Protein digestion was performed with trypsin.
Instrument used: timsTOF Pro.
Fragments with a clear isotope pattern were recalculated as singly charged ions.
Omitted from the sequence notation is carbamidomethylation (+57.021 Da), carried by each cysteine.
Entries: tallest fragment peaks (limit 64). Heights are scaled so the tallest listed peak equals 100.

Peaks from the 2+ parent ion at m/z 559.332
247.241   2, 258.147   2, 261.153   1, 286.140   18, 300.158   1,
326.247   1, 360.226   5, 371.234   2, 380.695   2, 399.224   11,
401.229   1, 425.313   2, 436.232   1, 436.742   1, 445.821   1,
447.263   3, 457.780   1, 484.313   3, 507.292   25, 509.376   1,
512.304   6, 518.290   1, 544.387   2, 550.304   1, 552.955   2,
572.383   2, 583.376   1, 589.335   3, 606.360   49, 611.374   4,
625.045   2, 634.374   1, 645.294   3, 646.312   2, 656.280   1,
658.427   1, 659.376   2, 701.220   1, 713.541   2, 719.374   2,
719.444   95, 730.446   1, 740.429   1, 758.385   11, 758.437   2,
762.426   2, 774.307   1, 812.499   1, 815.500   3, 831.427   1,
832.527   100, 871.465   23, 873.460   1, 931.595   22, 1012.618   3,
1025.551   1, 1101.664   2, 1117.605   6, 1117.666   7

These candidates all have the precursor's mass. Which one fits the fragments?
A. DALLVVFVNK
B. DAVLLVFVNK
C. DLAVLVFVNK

Final answer: B, DAVLLVFVNK.

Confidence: firm, 99%
Explained peaks:
- a3, 258.15
- y2, 261.15
- b3, 286.14
- y3, 360.23
- b4, 399.22
- int. VLLV, 425.31
- a5, 484.31
- y4, 507.29
- b5, 512.30
- a6, 583.38
- y5-NH3, 589.34
- y5, 606.36
- b6, 611.37
- y6, 719.44
- a7, 730.45
- b7-H2O, 740.43
- b7, 758.44
- y7-NH3, 815.50
- y7, 832.53
- y8, 931.60
- parent, 1117.67